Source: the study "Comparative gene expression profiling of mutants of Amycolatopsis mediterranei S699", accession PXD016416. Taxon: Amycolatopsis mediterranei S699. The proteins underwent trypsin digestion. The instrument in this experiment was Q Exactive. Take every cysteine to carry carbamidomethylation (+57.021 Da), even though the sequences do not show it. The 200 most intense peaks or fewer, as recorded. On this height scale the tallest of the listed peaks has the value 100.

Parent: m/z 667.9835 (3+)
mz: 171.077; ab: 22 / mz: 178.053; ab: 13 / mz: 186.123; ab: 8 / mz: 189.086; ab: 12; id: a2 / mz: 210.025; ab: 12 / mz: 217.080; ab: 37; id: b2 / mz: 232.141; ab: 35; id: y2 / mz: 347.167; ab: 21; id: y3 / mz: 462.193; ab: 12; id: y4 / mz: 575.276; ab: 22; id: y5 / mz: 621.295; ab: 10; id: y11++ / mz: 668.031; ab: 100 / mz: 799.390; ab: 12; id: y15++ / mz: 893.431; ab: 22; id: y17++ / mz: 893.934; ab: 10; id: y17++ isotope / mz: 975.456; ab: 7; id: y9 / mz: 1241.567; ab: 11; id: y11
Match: TDSTGVTVHETEAVIDN(deam)GR
Posterior probability: 0.90
Modified residues: deamidation on N17
Elemental formula: C81H132N24O35
Mass error: -0.0 ppm
Backbone bonds with an ion: 8 of 18
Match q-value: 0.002
Observed mass: 2000.929 Da
Stretches of unproven order: T1-D2, S3-T4, G5-V8, H9-E10, T11-V14, G18-R19